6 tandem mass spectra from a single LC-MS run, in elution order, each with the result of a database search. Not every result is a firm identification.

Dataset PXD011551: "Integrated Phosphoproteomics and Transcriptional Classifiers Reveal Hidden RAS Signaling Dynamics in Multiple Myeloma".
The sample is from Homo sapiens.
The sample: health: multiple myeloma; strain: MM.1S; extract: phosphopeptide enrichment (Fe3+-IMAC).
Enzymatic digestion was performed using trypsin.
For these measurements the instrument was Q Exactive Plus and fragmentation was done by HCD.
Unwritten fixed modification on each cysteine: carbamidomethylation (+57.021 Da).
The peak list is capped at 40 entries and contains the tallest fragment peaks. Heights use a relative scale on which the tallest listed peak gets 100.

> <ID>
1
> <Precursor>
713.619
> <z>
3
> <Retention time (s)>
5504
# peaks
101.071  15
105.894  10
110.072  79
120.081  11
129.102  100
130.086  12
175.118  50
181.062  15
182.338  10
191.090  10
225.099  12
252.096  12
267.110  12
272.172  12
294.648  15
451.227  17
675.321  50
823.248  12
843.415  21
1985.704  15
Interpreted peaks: 175.12 = y1 +R; 451.23 = y3 +FE; 294.65 = y4(2+) +H; 675.32 = y5 +S; 225.10 = b2-H2O; 101.07 = a1; 267.11 = internal-HE; 110.07 = imm. H; 120.08 = imm. F
Rank 1: QNCSQHESS[Phospho]PDISHFER selected as M+1
Confidence: 40%
Other contenders: QNCSQHES[Phospho]SPDISHFER selected as M+1 (prob. 30%); QNCS[Phospho]QHESSPDISHFER selected as M+1 (prob. 20%)
These differ only in where the modification sits.
From protein: Interleukin-6 receptor subunit beta (IL6ST, P40189)

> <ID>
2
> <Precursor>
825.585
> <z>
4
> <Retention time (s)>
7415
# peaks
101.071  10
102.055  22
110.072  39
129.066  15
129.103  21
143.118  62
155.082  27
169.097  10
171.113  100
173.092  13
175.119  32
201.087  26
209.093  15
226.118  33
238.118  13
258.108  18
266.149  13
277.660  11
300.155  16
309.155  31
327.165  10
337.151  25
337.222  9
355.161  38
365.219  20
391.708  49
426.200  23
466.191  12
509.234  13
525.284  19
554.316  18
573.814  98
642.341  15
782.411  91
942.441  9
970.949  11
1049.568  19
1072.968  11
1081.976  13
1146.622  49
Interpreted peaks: 175.12 = y1 +R; 554.32 = y4 +HNK; 277.66 = y4(2+); 782.41 = y6 +PM; 391.71 = y6(2+); 1049.57 = y9 +PAV; 525.28 = y9(2+); 1146.62 = y10 +P; 573.81 = y10(2+); 642.34 = y11(2+) +H; 171.11 = b2 +VA; 300.16 = b3 +E; 942.44 = y17-H3PO4(2+); 970.95 = y18-H3PO4(2+); 143.12 = a2; 101.07 = internal-GA-CO; 129.07 = internal-GA; 155.08 = internal-PG; 169.10 = internal-PA; 173.09 = internal-AT; 201.09 = internal-AE; 226.12 = internal-PGA; 258.11 = internal-GAE; 266.15 = internal-PPA; 355.16 = internal-AEPG; 365.22 = internal-PPAV; 426.20 = internal-PGAEA; 102.06 = imm. E; 110.07 = imm. H
Rank 1: VAEPGAEATS[Phospho]S[Phospho]TGEES[Phospho]GSEHPPAVPMHNKR
Confidence: 20%
Other contenders: VAEPGAEAT[Phospho]S[Phospho]STGEES[Phospho]GSEHPPAVPMHNKR (prob. 10%); VAEPGAEAT[Phospho]SS[Phospho]TGEES[Phospho]GSEHPPAVPMHNKR (prob. 10%); VAEPGAEATS[Phospho]ST[Phospho]GEES[Phospho]GSEHPPAVPMHNKR (prob. 10%)
These differ only in where the modification sits.

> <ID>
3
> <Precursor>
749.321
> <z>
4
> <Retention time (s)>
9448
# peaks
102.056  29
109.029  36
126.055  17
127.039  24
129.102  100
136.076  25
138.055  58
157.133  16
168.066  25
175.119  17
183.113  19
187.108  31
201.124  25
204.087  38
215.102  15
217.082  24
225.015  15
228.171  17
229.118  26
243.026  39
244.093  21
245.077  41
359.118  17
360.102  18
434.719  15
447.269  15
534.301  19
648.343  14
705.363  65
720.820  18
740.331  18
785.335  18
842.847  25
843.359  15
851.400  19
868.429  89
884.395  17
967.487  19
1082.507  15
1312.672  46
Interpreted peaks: 447.27 = y4; 534.30 = y5 +S; 648.34 = y6 +N; 705.36 = y7 +G; 868.43 = y8 +Y; 434.72 = y8(2+); 967.49 = y9 +V; 1082.51 = y10 +D; 720.82 = y13(2+) +NED; 785.34 = y14(2+) +E; 842.85 = y15(2+) +D; 229.12 = b2 +LD; 851.40 = b7; 129.10 = y1-H2O; 201.12 = a2; 359.12 = internal-DEN; 360.10 = internal-DDE; 102.06 = imm. E; 136.08 = imm. Y
Rank 1: LDVKS[Phospho]IDDEDVDENEDDVYGNSSGRK selected as M+1
Confidence: 90%
Chemical formula: C118H186N33O56P
Theoretical neutral mass: 2992.2459 Da
Explained intensity: 51%
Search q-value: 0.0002

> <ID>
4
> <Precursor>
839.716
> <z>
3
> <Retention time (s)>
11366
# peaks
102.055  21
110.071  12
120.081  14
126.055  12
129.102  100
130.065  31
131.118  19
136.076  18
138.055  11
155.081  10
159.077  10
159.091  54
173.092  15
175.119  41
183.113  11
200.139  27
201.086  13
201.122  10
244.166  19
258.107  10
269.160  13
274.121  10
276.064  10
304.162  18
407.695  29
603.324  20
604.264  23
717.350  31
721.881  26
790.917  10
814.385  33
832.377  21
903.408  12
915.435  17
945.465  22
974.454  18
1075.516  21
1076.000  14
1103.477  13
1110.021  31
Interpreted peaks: 175.12 = y1 +R; 603.32 = y5; 721.88 = y12(2+); 945.47 = y16(2+); 1075.52 = y18(2+) +ME; 200.14 = b2 +AK; 1110.02 = y19-H3PO4(2+); 183.11 = b2-NH3; 269.16 = b3-H3PO4; 102.06 = imm. E; 120.08 = imm. F
Rank 1: AKS[Phospho]MEGFQDLLNMRPDQSNVR selected as M+1
Confidence: 90%
Chemical formula: C101H167N32O37PS2
Theoretical neutral mass: 2515.1349 Da
Explained intensity: 29%
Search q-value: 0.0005
From protein: Solute carrier family 12 member 6 (SLC12A6, Q9UHW9)

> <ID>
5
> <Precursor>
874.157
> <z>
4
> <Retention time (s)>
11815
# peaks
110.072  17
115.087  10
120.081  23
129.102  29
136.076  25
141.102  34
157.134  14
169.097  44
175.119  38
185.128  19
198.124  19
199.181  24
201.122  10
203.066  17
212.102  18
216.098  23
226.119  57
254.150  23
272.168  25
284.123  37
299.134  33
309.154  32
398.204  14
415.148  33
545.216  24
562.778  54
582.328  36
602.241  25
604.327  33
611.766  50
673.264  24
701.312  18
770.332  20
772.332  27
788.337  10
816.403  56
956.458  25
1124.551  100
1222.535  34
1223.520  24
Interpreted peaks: nothing assigned
Rank 1: unidentified

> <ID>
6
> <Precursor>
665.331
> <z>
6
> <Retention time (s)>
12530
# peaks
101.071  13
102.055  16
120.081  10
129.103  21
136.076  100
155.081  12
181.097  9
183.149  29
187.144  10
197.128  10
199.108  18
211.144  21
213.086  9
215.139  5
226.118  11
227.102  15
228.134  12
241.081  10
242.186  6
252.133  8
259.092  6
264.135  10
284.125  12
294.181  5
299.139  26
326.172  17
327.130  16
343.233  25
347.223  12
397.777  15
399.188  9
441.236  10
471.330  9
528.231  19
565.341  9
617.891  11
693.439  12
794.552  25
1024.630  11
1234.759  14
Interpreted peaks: 343.23 = y3 +PVK; 471.33 = y4 +K; 794.55 = y7 +PII; 397.78 = y7(2+); 1024.63 = y9 +TE; 1234.76 = y11 +PL; 617.89 = y11(2+); 327.13 = b2 +YY; 129.10 = y1-H2O; 299.14 = a2; 155.08 = internal-GP; 181.10 = internal-PT-H2O; 183.15 = internal-PL-CO; 187.14 = internal-TI-CO; 197.13 = internal-PV; 199.11 = internal-PT; 211.14 = internal-PL; 215.14 = internal-TI; 226.12 = internal-QP; 227.10 = internal-PE; 228.13 = internal-VQ; 241.08 = internal-EE-H2O; 242.19 = internal-IK; 259.09 = internal-EE; 284.13 = internal-GPE; 326.17 = internal-PEV; 399.19 = internal-PTAE; 441.24 = internal-PLTE; 528.23 = internal-PTAEE; 101.07 = imm. Q; 102.06 = imm. E; 136.08 = imm. Y
Rank 1: YYPTAEEVY[Phospho]GPEVETIVQEEDTQPLTEPIIKPVK selected as M+2
Confidence: 20%
Other contenders: YYPTAEEVYGPEVET[Phospho]IVQEEDTQPLTEPIIKPVK selected as M+2 (prob. 10%); YYPTAEEVYGPEVETIVQEEDT[Phospho]QPLTEPIIKPVK selected as M+2 (prob. 10%); YYPT[Phospho]AEEVYGPEVETIVQEEDTQPLTEPIIKPVK selected as M+2 (prob. 10%)
These differ only in where the modification sits.